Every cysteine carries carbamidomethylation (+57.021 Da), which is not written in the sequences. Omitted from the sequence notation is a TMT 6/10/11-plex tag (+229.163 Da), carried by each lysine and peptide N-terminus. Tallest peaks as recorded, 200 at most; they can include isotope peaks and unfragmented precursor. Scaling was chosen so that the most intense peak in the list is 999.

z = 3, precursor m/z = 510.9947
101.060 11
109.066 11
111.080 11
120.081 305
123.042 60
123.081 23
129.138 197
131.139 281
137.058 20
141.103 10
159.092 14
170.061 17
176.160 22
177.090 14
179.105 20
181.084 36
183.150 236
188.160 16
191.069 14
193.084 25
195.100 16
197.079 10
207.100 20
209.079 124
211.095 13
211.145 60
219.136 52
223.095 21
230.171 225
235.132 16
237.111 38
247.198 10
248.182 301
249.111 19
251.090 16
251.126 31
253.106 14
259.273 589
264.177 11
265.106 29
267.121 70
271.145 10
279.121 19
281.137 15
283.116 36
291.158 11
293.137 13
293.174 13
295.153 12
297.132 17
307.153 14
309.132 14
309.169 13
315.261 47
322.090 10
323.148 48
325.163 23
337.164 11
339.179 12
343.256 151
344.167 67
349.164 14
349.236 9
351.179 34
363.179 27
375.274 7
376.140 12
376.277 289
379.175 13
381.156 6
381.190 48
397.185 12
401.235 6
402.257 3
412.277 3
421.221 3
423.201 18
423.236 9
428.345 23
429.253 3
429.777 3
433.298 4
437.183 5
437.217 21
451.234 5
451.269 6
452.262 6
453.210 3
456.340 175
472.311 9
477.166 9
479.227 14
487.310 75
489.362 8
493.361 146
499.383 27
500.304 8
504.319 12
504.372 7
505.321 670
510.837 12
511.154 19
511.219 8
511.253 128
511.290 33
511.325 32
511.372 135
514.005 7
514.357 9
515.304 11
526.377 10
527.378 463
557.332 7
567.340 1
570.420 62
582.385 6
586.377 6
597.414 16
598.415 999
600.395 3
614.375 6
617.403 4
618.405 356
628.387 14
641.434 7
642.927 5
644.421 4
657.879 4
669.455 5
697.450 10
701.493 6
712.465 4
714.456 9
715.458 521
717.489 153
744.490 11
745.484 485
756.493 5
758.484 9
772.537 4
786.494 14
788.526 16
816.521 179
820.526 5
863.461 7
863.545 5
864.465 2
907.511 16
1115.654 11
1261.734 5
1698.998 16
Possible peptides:
#1 LLAAFAPIEK [0.99]
Modified residues: only the fixed ones
Molecular formula: C68[13C]8H125N13[15N]2O17
Theoretical neutral mass: 1529.9587 Da
Mass error: +2.3 ppm
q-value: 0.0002
Protein: ATP-dependent DNA helicase PcrA (pcrA, O34580)
Location: 729-738
Taxon: Bacillus subtilis
Observed mass: 1529.962 Da
Residues whose order the peaks leave open: none
Explained peaks:
y1	376.28
y2	505.32
y3	618.41
y4	715.46
y5	786.49
b1	343.26
b2	456.34
b3	527.38
b4	598.42
b5	745.48
b6	816.52
y2-H2O	487.31
y3-H2O	600.40
y4-H2O	697.45
a1	315.26
a2	428.35
a3	499.38
a4	570.42
a5	717.49
a6	788.53
PI-CO internal	183.15
PI internal	211.15
FAPI internal	429.25
immonium F	120.08
intact tag	230.17
tag reporter	129.14
tag reporter	131.14

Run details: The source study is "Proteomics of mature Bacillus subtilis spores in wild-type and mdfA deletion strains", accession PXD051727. Organism: Bacillus subtilis PY79. Recorded for this sample: strain: PY79; material: mature spores; extract: high pH reversed-phase peptide fraction; fraction: 8. Proteins were digested with trypsin. Instrument for these spectra: Orbitrap Fusion.